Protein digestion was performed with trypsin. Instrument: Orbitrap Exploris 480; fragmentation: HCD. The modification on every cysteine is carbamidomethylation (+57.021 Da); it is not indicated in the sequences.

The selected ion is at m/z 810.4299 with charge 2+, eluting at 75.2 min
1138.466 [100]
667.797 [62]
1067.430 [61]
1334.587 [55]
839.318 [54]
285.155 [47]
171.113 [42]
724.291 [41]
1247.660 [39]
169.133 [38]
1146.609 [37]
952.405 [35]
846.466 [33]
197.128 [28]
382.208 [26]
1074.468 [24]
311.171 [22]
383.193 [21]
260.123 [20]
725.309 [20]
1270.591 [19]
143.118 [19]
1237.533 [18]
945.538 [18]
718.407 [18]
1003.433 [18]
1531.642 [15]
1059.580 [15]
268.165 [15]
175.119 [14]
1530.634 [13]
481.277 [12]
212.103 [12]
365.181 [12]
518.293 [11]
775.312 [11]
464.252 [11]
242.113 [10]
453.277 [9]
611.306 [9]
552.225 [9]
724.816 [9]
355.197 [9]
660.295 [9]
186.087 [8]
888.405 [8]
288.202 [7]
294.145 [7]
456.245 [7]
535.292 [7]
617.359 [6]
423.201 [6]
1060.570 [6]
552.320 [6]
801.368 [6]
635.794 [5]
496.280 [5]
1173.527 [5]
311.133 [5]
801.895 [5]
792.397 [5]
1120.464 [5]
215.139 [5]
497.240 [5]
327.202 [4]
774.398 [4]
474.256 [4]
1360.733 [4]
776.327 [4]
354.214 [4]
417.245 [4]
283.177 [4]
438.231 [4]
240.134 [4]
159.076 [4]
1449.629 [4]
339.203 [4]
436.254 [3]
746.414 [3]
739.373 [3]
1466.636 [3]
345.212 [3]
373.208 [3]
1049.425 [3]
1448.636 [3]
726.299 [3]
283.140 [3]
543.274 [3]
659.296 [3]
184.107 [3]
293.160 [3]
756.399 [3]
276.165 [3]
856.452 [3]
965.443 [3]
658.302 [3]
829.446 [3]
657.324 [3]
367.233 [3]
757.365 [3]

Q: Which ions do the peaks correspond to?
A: 159.076 (b2) | 175.119 (y1) | 242.113 (b3-H2O) | 260.123 (b3) | 288.202 (y2) | 345.212 (a4) | 355.197 (b4-H2O) | 373.208 (b4) | 417.245 (y3) | 456.245 (b5-H2O) | 474.256 (b5) | 518.293 (y4) | 543.274 (b6-H2O) | 617.359 (y5) | 657.324 (b7-H2O) | 658.302 (b7-NH3) | 718.407 (y6) | 757.365 (b8-NH3) | 774.398 (b8) | 829.446 (y7-NH3) | 846.466 (y7) | 945.538 (y8) | 1059.580 (y9) | 1146.609 (y10) | 1247.660 (y11) | 1360.733 (y12)

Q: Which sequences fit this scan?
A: TGTLTSNVQTVTEIR, 99%
Probable second peptide in the scan: VANPVADLDGDEM[Oxidation]TR (2+, m/z 809.87): 171.113 (b2) | 276.165 (y2) | 285.155 (b3) | 382.208 (b4) | 423.201 (y3) | 481.277 (b5) | 724.291 (y6) | 839.318 (y7) | 952.405 (y8) | 1067.430 (y9) | 1138.466 (y10) | 1237.533 (y11) | 1334.587 (y12) | 1448.636 (y13)